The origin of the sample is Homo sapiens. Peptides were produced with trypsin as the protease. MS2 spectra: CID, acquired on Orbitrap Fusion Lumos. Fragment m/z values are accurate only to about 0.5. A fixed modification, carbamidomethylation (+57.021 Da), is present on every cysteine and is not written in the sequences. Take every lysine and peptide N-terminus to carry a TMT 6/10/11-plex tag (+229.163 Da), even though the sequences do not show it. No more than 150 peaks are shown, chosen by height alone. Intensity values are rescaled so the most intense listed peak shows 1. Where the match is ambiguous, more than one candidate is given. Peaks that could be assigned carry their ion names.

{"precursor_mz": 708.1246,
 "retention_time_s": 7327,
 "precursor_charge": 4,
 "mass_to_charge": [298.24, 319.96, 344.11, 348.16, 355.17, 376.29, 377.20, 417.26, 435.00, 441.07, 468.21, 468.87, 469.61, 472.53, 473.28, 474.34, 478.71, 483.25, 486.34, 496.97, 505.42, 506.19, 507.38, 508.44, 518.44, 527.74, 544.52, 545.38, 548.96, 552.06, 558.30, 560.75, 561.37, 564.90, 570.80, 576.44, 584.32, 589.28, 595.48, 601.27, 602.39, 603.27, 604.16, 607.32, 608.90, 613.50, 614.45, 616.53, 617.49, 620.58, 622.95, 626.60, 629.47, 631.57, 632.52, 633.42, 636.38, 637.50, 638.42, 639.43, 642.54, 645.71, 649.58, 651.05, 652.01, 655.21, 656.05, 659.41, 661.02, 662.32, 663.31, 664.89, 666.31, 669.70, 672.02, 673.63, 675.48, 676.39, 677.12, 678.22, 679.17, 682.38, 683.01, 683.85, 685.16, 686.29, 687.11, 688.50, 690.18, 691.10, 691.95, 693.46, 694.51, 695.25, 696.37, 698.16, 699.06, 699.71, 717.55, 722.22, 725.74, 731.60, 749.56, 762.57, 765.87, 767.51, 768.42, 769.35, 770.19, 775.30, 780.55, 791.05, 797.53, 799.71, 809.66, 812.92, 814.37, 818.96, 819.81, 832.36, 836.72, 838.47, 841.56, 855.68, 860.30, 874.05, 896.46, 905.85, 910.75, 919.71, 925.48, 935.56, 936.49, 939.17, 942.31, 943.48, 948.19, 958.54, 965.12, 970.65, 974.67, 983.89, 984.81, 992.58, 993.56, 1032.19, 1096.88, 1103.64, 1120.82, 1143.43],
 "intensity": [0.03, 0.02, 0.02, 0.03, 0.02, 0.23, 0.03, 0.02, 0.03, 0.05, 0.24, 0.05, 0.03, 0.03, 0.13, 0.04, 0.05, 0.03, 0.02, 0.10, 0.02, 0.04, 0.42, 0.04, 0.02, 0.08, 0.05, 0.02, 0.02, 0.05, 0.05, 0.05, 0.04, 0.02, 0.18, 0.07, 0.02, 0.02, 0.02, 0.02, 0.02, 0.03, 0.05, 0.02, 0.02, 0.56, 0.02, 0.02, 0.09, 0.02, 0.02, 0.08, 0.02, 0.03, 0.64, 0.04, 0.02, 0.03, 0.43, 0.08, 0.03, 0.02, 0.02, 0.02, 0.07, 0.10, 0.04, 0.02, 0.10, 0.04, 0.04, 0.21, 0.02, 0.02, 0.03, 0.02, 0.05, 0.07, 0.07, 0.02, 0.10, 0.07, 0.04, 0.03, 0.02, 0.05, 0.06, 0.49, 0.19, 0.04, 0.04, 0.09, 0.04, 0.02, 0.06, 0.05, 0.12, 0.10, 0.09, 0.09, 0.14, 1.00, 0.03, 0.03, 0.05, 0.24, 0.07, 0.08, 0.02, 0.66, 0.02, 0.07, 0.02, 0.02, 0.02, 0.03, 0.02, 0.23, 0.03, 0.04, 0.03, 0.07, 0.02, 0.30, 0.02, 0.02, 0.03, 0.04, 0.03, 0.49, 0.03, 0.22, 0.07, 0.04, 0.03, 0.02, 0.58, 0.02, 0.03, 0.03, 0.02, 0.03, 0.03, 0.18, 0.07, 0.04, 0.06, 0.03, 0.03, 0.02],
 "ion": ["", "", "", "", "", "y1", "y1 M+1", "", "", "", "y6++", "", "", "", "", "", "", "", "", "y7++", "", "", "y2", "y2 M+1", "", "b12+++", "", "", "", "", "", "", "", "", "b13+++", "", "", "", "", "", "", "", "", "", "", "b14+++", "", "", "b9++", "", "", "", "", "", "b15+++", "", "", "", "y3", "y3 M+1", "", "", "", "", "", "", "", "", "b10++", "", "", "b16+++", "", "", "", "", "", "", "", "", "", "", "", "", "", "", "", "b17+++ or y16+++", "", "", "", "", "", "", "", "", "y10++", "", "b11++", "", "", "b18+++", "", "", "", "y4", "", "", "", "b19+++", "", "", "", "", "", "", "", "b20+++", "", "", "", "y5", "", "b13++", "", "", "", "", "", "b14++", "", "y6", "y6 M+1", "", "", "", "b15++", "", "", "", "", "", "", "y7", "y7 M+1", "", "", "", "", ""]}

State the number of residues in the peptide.
It has 21 residues.

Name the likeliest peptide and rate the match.
GRPEVIQSHSIFEQGPAEMMK
Confidence in the match: confident
Close rivals: n/a

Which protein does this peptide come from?
DNA-directed RNA polymerase III subunit RPC4 (POLR3D, P05423), residues 98 to 118.

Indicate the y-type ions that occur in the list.
y1, y2, y3, y4, y5, y6, y7 and y10.